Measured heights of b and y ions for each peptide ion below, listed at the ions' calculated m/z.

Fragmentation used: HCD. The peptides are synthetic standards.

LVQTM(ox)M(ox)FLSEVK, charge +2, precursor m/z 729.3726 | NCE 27
147.113	377	y1
213.160	672	b2
246.181	491	y2
341.218	442	b3
375.224	197	y3
442.266	115	b4
462.256	819	y4
508.743	98	y8(2+)
559.267	147	y9(2+)
575.340	328	y5
589.301	49	b5
623.296	999	y10(2+)
672.831	213	y11(2+)
722.408	262	y6
736.337	33	b6
869.444	295	y7
883.405	65	b7
996.489	65	b8
1016.479	311	y8
1083.521	33	b9
1117.527	819	y9
1212.564	33	b10
1245.585	508	y10
1311.632	16	b11
1344.654	16	y11

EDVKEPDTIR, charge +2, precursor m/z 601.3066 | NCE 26
175.119	90	y1
245.077	240	b2
344.145	110	b3
389.251	260	y3
429.738	330	y7(2+)
472.240	70	b4
479.272	999	y8(2+)
536.785	160	y9(2+)
730.373	839	y6
813.362	80	b7
858.468	420	y7
957.536	60	y8

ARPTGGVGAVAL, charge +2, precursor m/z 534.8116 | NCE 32
132.102	200	y1
203.139	440	y2
228.146	20	b2
302.207	30	y3
320.182	20	b7(2+)
348.693	230	b8(2+)
384.212	500	b9(2+)
433.746	150	b10(2+)
469.264	50	b11(2+)
540.289	40	b6
639.357	80	b7
696.379	280	b8
767.416	999	b9
866.484	539	b10
937.521	140	b11

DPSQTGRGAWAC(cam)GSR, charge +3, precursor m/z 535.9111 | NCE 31
175.119	30	y1
213.087	110	b2
240.105	30	y4(2+)
275.624	10	y5(2+)
300.119	60	b3
319.172	60	y3
368.663	20	y6(2+)
428.178	20	b4
435.707	10	b9(2+)
479.203	160	y4
510.743	10	y9(2+)
529.225	10	b5
539.254	200	y10(2+)
550.240	190	y5
589.778	569	y11(2+)
653.807	450	y12(2+)
697.323	999	y13(2+)
736.320	80	y6
745.849	40	y14(2+)
864.378	40	y8
870.406	40	b9

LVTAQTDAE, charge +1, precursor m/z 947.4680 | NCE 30
148.060	116	y1
213.160	927	b2
219.098	275	y2
314.207	999	b3
385.245	434	b4
435.172	174	y4
513.303	348	b5
563.231	376	y5
614.351	217	b6
634.268	174	y6
729.378	130	b7
735.316	188	y7
800.415	116	b8

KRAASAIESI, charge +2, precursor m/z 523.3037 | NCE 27
132.102	230	y1
219.134	849	y2
285.203	20	b2
293.177	20	b6(2+)
348.177	130	y3
349.719	210	b7(2+)
414.240	629	b8(2+)
427.278	30	b4
457.756	749	b9(2+)
461.261	20	y4
585.347	200	b6
698.431	709	b7
827.473	999	b8
914.505	160	b9
917.505	10	y9

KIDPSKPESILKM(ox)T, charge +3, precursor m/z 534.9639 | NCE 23
357.213	666	b3
467.749	333	y8(2+)
623.839	999	y11(2+)
668.895	666	b12(2+)
669.393	666	b6
681.353	666	y12(2+)
737.895	666	y13(2+)

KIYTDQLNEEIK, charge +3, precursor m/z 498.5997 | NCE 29
147.113	170	y1
242.186	70	b2
260.197	210	y2
311.166	10	b5(2+)
316.666	20	y5(2+)
373.208	20	y6(2+)
375.195	20	b6(2+)
389.239	90	y3
405.250	140	b3
437.237	10	y7(2+)
506.297	90	b4
518.282	210	y4
621.324	350	b5
632.325	999	y5
745.409	370	y6
749.383	440	b6
862.467	40	b7
873.468	20	y7
1234.595	10	b10

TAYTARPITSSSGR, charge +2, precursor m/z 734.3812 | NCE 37
173.092	280	b2
175.119	240	y1
336.155	200	b3
402.714	40	y8(2+)
437.203	80	b4
493.237	80	y5
516.283	80	y10(2+)
566.807	40	y11(2+)
594.284	120	y6
648.339	80	y12(2+)
664.341	160	b6
683.857	40	y13(2+)
804.421	999	y8
874.478	40	b8
1293.643	40	b13

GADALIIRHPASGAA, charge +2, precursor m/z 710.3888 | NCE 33
129.066	180	b2
161.092	110	y2
244.093	649	b3
305.146	110	y4
315.130	649	b4
376.183	50	y5
428.214	609	b5
440.243	40	y9(2+)
473.235	659	y6
474.275	240	b9(2+)
496.785	100	y10(2+)
522.801	130	b10(2+)
541.298	200	b6
553.327	110	y11(2+)
558.320	410	b11(2+)
588.846	190	y12(2+)
601.836	210	b12(2+)
610.294	150	y7
630.346	300	b13(2+)
646.359	170	y13(2+)
654.382	50	b7
665.865	390	b14(2+)
681.878	40	y14(2+)
766.395	430	y8
810.483	400	b8
879.480	969	y9
947.542	899	b9
992.564	999	y10
1105.648	370	y11
1115.632	60	b11
1176.685	80	y12

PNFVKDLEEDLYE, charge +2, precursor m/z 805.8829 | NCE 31
148.060	200	y1
212.103	350	b2
311.124	999	y2
359.171	380	b3
424.208	20	y3
458.240	260	b4
472.248	50	b8(2+)
536.769	70	b9(2+)
586.335	70	b5
594.283	919	b10(2+)
650.825	150	b11(2+)
701.362	90	b6
814.446	110	b7
943.488	90	b8
1072.531	70	b9
1153.526	40	y9
1187.558	310	b10
1252.594	20	y10
1300.642	320	b11
1399.663	20	y11